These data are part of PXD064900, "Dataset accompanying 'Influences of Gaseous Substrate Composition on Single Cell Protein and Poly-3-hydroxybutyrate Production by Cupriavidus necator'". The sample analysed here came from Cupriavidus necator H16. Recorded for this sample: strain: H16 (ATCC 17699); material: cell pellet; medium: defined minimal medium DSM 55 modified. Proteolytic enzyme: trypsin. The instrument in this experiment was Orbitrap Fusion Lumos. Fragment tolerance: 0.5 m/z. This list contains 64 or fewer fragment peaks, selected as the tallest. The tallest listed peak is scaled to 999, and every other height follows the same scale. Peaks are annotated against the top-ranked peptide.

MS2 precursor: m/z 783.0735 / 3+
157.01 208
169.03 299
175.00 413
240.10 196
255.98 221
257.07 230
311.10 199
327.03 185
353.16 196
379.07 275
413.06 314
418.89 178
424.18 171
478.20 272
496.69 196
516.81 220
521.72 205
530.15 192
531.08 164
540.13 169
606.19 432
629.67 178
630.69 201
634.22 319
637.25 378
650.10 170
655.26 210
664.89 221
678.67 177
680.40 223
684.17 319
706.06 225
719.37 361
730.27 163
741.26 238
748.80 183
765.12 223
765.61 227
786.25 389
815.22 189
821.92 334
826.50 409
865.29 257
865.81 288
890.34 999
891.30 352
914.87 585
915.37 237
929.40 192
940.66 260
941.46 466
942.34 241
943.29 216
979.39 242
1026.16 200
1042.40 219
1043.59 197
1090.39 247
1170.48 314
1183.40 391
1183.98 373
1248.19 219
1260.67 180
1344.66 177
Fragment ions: 175.00: y1 +R, 379.07: y3 +GM[Oxidation], 478.20: y4 +V, 606.19: y5 +Q, 719.37: y6 +L, 890.34: y8 +GN, 1090.39: y10 +SL, 741.26: b7, 941.46: b9 +TV, 1042.40: b10 +T, 521.72: b10++, 1170.48: b11 +Q, 629.67: b12++ +S, 1344.66: b13 +S, 157.01: y1-H2O, 540.13: b5-NH3, 748.80: b15-H2O++, 891.30: y8 isotope, 942.34: b9 isotope
Interpretation: LDDGRIATVTQSSLGNLQVGM[Oxidation]R (prob. 0.99)
Modified residues: oxidation on M21 | Mass error: +1.1 ppm | Matched intensity: 35% | Cleavages seen: 12 of 21 | Precursor neutral mass: 2346.199 Da